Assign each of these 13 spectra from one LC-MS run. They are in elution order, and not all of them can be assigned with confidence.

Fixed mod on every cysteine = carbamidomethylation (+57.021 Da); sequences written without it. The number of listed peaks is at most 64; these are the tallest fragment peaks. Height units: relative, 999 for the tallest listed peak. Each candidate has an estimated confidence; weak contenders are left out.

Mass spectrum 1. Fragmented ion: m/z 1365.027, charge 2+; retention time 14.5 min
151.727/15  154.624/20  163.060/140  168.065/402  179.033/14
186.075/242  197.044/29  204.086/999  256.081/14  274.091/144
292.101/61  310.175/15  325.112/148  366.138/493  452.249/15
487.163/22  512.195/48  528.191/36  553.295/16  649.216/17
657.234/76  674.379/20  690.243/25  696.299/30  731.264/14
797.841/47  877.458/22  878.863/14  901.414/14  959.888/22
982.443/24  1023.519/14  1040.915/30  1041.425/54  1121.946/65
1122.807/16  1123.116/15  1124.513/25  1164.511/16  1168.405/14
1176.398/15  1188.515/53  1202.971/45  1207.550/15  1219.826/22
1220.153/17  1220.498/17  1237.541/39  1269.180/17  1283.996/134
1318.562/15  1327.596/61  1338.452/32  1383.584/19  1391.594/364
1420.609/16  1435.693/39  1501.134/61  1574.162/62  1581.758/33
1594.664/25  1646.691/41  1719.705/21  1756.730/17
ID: AM[Oxidation]SSNETAAYK, glycosylated (about 1541 Da of glycan, composition uncertain)
ID confidence: 0.90
Marked peaks: 168.065 is ox HexNAc-2H2O, 186.075 is ox HexNAc-H2O, 204.086 is ox HexNAc, 310.175 is y_2, 366.138 is ox HexHexNAc, 452.249 is y_4, 528.191 is ox Hex2HexNAc, 553.295 is y_5, 696.299 is Y1^2, 797.841 is Y2^2, 878.863 is Y3^2, 959.888 is Y4^2, 1040.915 is Y5^2, 1041.425 is Y5^2 isotope, 1188.515 is Y0, 1391.594 is Y1, 1594.664 is Y2, 1756.730 is Y3

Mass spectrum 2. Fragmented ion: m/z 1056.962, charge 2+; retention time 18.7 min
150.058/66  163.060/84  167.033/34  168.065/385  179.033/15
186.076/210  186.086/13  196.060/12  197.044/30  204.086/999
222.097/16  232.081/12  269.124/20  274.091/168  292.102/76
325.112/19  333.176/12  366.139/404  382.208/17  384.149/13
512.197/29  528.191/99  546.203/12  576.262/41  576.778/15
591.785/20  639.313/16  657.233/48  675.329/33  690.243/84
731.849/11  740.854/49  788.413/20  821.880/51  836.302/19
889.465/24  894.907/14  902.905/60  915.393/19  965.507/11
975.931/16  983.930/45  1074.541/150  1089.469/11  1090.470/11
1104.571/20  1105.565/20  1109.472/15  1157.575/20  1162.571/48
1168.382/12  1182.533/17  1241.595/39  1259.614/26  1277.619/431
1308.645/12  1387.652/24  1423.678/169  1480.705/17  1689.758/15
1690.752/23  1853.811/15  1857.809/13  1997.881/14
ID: NATLVNEADK carrying about 1038 Da of N-glycan of unsettled composition
ID confidence: 0.90
Marked peaks: 168.065 is ox HexNAc-2H2O, 186.076 is ox HexNAc-H2O, 186.086 is b_2, 204.086 is ox HexNAc, 269.124 is b_3-18, 333.176 is y_3, 366.139 is ox HexHexNAc, 382.208 is b_4-18, 512.197 is ox HexHexNAcFuc, 528.191 is ox Hex2HexNAc, 576.262 is y_5, 639.313 is Y1^2, 675.329 is y_6, 740.854 is Y2^2, 788.413 is y_7, 821.880 is Y3^2, 889.465 is y_8, 902.905 is Y4^2, 983.930 is Y5^2, 1074.541 is Y0, 1277.619 is Y1, 1423.678 is Y1+Fuc, 1480.705 is Y2

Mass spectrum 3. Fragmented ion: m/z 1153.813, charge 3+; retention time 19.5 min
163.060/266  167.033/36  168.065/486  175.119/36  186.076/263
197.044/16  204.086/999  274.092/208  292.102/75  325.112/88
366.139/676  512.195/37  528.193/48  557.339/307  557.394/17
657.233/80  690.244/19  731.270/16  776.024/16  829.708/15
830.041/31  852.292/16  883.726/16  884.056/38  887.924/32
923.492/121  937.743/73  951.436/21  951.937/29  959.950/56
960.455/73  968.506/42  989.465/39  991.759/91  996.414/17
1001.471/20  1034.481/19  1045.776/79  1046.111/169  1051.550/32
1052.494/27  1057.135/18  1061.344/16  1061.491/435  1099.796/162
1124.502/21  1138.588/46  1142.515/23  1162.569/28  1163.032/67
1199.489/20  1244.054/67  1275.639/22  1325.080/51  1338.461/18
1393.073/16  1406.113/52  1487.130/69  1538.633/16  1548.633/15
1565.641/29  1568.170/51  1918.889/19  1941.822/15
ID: GSPGNGSSHSGAPGPDPTLAR plus an N-glycan near 1541 Da; its composition is open
ID confidence: 0.90
Marked peaks: 168.065 is ox HexNAc-2H2O, 175.119 is y_1, 186.076 is ox HexNAc-H2O, 204.086 is ox HexNAc, 366.139 is ox HexHexNAc, 528.193 is ox Hex2HexNAc, 557.339 is y_5, 829.708 is Y3^3, 830.041 is Y3^3 isotope, 883.726 is Y4^3, 884.056 is Y4^3 isotope, 887.924 is y_19^2, 923.492 is y_9, 937.743 is Y5^3, 959.950 is Y0^2, 960.455 is Y0^2 isotope, 996.414 is b_12, 1051.550 is y_11, 1061.491 is Y1^2, 1138.588 is y_12, 1163.032 is Y2^2, 1244.054 is Y3^2, 1275.639 is y_13, 1325.080 is Y4^2, 1406.113 is Y5^2, 1918.889 is Y0

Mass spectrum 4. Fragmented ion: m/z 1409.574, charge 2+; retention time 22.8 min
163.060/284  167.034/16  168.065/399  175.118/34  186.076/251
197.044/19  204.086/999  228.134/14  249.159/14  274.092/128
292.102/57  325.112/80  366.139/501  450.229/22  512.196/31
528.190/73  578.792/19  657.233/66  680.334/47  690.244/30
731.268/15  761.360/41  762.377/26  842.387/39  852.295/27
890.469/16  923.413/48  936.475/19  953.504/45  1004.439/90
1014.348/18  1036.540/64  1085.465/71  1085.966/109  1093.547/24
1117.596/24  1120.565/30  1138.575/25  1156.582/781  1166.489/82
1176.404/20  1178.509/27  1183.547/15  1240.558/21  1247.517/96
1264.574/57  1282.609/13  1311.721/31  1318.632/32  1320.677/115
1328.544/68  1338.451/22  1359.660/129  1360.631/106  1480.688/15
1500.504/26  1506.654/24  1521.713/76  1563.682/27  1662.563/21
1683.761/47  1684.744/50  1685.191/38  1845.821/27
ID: YLNLSSTR, glycosylated (about 1865 Da of glycan, composition uncertain)
ID confidence: 0.90
Marked peaks: 168.065 is ox HexNAc-2H2O, 175.118 is y_1, 186.076 is ox HexNAc-H2O, 204.086 is ox HexNAc, 228.134 is internal LN, 249.159 is a_2, 366.139 is ox HexHexNAc, 450.229 is y_4, 528.190 is ox Hex2HexNAc, 578.792 is Y1^2, 680.334 is Y2^2, 761.360 is Y3^2, 762.377 is b_7-17, 842.387 is Y4^2, 923.413 is Y5^2, 953.504 is Y0, 1156.582 is Y1, 1359.660 is Y2, 1521.713 is Y3, 1683.761 is Y4, 1845.821 is Y5

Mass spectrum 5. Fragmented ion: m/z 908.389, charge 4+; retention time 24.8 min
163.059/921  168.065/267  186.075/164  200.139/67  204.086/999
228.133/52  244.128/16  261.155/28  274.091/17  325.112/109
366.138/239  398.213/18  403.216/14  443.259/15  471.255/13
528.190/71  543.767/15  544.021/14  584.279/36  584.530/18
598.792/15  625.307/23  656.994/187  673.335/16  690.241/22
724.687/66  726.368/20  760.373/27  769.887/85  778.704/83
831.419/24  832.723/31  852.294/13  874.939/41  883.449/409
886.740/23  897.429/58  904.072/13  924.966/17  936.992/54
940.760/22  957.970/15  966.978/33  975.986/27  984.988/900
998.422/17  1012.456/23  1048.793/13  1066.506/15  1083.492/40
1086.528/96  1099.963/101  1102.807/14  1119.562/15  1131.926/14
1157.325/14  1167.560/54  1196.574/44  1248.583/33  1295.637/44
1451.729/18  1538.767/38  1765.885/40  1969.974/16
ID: N[Glycan:HexNAc2Hex9]ISGVVLADHSGAFHNK
ID confidence: 0.90
Formula: C147H236N26O79
Share of listed intensity explained: 73%
Backbone bonds with an ion: 11 of 16
Marked peaks: 168.065 is ox HexNAc-2H2O, 186.075 is ox HexNAc-H2O, 200.139 is a_2, 204.086 is ox HexNAc, 228.133 is b_2, 244.128 is y_2-17, 261.155 is y_2, 366.138 is ox HexHexNAc, 398.213 is y_3, 443.259 is a_5, 471.255 is b_5, 528.190 is ox Hex2HexNAc, 543.767 is Y2^4, 544.021 is Y2^4 isotope, 584.279 is Y3^4, 584.530 is Y3^4 isotope, 598.792 is y_11^2, 656.994 is Y1^3, 673.335 is y_6, 724.687 is Y2^3, 726.368 is y_14^2, 760.373 is y_7, 769.887 is y_15^2, 778.704 is Y3^3, 832.723 is Y4^3, 883.449 is Y0^2, 886.740 is Y5^3, 897.429 is y_8, 984.988 is Y1^2, 1012.456 is y_9, 1083.492 is y_10, 1086.528 is Y2^2, 1167.560 is Y3^2, 1196.574 is y_11, 1248.583 is Y4^2, 1295.637 is y_12, 1451.729 is y_14, 1538.767 is y_15, 1765.885 is Y0

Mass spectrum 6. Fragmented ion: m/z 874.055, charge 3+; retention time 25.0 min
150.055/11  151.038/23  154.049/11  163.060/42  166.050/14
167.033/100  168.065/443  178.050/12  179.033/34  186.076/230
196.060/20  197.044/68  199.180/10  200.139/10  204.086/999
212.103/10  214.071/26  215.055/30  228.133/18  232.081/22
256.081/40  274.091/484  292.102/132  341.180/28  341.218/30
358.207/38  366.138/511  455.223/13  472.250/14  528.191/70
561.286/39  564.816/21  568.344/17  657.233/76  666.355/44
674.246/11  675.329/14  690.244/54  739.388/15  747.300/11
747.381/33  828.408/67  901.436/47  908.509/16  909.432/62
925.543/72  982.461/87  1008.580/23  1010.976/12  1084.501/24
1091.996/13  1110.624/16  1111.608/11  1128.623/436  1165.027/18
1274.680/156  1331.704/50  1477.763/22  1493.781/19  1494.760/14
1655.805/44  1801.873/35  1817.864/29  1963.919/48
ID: LLNINPN[Glycan:HexNAc3Hex4Fuc1NeuAc1]K
ID confidence: 0.90
Formula: C106H178N16O59
Share of listed intensity explained: 82%
Backbone bonds with an ion: 3 of 7
Marked peaks: 168.065 is ox HexNAc-2H2O, 186.076 is ox HexNAc-H2O, 199.180 is a_2, 200.139 is internal LN-28, 204.086 is ox HexNAc, 212.103 is internal NP, 228.133 is internal LN, 274.091 is ox NeuAc-H2O, 292.102 is ox NeuAc, 341.180 is y_3-17, 341.218 is b_3, 358.207 is y_3, 366.138 is ox HexHexNAc, 455.223 is y_4-17, 472.250 is y_4, 528.191 is ox Hex2HexNAc, 564.816 is Y1^2, 568.344 is b_5, 657.233 is ox HexHexNAcNeuAc, 666.355 is Y2^2, 739.388 is Y2+Fuc^2, 747.381 is Y3^2, 828.408 is Y4^2, 909.432 is Y5^2, 925.543 is Y0, 1128.623 is Y1, 1274.680 is Y1+Fuc, 1331.704 is Y2, 1477.763 is Y2+Fuc, 1493.781 is Y3, 1655.805 is Y4, 1817.864 is Y5

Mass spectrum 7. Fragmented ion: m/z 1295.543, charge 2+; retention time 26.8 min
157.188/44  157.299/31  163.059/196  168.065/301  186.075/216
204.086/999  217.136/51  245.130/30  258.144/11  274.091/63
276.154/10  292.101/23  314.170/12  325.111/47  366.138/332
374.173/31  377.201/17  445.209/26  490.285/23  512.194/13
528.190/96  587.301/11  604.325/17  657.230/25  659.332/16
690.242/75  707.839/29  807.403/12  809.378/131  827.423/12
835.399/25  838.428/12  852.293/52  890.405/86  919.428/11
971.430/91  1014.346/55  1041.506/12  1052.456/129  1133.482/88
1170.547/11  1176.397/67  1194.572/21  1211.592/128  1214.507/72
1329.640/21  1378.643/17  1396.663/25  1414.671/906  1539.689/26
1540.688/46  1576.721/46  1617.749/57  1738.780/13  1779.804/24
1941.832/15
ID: MLEAYNLTEK with an N-glycan of about 1378 Da, composition not settled
ID confidence: 0.90
Marked peaks: 168.065 is ox HexNAc-2H2O, 186.075 is ox HexNAc-H2O, 204.086 is ox HexNAc, 217.136 is a_2, 245.130 is b_2, 258.144 is y_2-18, 276.154 is y_2, 314.170 is internal LEA, 366.138 is ox HexHexNAc, 374.173 is b_3, 377.201 is y_3, 445.209 is b_4, 490.285 is y_4, 528.190 is ox Hex2HexNAc, 587.301 is y_5-17, 604.325 is y_5, 707.839 is Y1^2, 807.403 is a_7, 809.378 is Y2^2, 835.399 is b_7, 838.428 is y_7, 890.405 is Y3^2, 919.428 is b_8-17, 971.430 is Y4^2, 1052.456 is Y5^2, 1211.592 is Y0, 1414.671 is Y1, 1617.749 is Y2, 1779.804 is Y3

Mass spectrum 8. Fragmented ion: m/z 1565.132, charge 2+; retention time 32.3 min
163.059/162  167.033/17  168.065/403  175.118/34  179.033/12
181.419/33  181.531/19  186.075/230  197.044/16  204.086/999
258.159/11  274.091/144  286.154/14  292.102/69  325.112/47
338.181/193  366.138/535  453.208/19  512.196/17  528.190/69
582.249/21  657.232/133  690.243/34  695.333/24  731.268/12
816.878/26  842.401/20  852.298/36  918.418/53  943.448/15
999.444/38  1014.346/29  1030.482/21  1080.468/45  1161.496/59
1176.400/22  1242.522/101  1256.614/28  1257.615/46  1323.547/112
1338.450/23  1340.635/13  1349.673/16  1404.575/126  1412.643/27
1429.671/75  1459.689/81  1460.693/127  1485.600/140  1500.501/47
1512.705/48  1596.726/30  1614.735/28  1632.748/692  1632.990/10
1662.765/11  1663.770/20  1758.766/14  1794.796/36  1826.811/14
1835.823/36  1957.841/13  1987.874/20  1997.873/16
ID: unassigned

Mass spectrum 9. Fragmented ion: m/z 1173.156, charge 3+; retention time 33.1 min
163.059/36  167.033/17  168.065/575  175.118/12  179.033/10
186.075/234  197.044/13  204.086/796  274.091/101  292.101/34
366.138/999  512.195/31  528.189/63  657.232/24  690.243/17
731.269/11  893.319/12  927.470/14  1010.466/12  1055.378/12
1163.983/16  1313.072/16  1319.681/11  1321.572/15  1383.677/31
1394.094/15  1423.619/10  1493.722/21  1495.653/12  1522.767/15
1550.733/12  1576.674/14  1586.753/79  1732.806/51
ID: no reliable match

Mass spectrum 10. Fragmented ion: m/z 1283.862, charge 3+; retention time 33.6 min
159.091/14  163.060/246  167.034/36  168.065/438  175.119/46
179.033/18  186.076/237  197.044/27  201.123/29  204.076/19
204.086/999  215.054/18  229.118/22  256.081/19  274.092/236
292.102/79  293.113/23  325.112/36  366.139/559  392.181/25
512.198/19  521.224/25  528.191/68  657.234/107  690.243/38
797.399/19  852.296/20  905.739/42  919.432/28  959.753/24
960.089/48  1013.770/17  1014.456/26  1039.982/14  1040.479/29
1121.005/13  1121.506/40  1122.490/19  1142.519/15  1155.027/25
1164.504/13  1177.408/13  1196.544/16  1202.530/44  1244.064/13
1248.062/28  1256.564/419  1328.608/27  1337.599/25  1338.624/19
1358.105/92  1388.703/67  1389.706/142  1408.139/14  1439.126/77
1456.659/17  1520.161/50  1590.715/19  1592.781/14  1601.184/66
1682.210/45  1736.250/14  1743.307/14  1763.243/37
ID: DLYEYSWVQGPLHSNETDR, glycosylated (about 1541 Da of glycan, composition uncertain)
ID confidence: 0.90
Marked peaks: 159.091 is imm. W, 168.065 is ox HexNAc-2H2O, 175.119 is y_1, 186.076 is ox HexNAc-H2O, 201.123 is a_2, 204.086 is ox HexNAc, 229.118 is b_2, 293.113 is internal YE, 366.139 is ox HexHexNAc, 392.181 is b_3, 521.224 is b_4, 528.191 is ox Hex2HexNAc, 905.739 is Y2^3, 959.753 is Y3^3, 960.089 is Y3^3 isotope, 1013.770 is Y4^3, 1155.027 is Y0^2, 1256.564 is Y1^2, 1358.105 is Y2^2, 1439.126 is Y3^2, 1520.161 is Y4^2, 1601.184 is Y5^2

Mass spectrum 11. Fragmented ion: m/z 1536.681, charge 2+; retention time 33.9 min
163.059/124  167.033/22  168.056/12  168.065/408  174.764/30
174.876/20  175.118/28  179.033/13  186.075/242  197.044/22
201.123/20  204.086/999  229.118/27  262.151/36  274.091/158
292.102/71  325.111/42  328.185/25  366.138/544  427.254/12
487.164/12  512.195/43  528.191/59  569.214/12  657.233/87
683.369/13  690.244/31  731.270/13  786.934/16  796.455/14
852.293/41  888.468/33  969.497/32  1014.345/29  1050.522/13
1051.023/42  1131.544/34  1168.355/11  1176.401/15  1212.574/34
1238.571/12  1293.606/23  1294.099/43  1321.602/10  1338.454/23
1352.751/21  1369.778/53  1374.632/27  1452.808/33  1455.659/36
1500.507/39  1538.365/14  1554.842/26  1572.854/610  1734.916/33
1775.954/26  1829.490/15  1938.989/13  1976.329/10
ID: DLVVQQLVNVSR carrying about 1703 Da of N-glycan of unsettled composition
ID confidence: 0.90
Marked peaks: 168.065 is ox HexNAc-2H2O, 175.118 is y_1, 186.075 is ox HexNAc-H2O, 201.123 is a_2, 204.086 is ox HexNAc, 229.118 is b_2, 262.151 is y_2, 328.185 is b_3, 366.138 is ox HexHexNAc, 427.254 is b_4, 528.191 is ox Hex2HexNAc, 683.369 is b_6, 786.934 is Y1^2, 796.455 is b_7, 888.468 is Y2^2, 969.497 is Y3^2, 1050.522 is Y4^2, 1131.544 is Y5^2, 1369.778 is Y0, 1572.854 is Y1

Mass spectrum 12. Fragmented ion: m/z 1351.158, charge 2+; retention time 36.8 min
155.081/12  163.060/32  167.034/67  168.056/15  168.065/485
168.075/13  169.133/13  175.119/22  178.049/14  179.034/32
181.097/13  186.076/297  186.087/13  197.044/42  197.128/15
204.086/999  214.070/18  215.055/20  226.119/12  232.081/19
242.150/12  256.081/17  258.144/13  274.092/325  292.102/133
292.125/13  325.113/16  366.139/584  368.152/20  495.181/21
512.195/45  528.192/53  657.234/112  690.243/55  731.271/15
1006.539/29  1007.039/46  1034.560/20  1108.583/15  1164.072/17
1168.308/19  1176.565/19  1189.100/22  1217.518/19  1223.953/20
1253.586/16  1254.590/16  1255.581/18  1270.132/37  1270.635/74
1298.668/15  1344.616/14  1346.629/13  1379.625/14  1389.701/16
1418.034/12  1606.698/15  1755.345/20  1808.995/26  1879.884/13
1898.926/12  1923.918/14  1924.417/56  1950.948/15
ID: unidentified

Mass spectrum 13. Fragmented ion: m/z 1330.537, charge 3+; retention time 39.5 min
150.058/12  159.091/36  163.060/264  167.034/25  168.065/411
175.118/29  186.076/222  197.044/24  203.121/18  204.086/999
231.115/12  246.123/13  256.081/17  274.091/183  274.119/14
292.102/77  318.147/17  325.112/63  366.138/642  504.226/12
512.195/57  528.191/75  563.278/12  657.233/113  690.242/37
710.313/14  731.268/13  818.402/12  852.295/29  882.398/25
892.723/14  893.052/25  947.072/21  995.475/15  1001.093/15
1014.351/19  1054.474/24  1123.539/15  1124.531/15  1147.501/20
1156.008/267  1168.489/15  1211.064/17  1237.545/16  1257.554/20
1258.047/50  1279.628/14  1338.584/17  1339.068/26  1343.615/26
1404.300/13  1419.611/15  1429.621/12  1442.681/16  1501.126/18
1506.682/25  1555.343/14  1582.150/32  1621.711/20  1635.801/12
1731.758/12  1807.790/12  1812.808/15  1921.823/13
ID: VMSWWDYGYQITAM[Oxidation]ANR with an N-glycan of about 1882 Da, composition not settled
ID confidence: 0.90
Marked peaks: 159.091 is imm. W, 168.065 is ox HexNAc-2H2O, 175.118 is y_1, 186.076 is ox HexNAc-H2O, 203.121 is a_2, 204.086 is ox HexNAc, 231.115 is b_2, 246.123 is internal SW-28, 274.091 is ox NeuAc-H2O, 274.119 is internal SW, 292.102 is ox NeuAc, 318.147 is b_3, 366.138 is ox HexHexNAc, 504.226 is b_4, 512.195 is ox HexHexNAcFuc, 528.191 is ox Hex2HexNAc, 657.233 is ox HexHexNAcNeuAc, 892.723 is Y3^3, 893.052 is Y3^3 isotope, 1054.474 is Y0^2, 1156.008 is Y1^2, 1257.554 is Y2^2, 1258.047 is Y2^2 isotope, 1338.584 is Y3^2, 1419.611 is Y4^2, 1429.621 is b_11

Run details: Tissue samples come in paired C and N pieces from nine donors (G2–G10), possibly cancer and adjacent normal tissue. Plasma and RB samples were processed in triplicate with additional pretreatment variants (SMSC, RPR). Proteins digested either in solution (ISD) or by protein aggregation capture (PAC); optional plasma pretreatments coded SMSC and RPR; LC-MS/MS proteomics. Digestion of the proteins employed trypsin. Ions fragmented via HCD.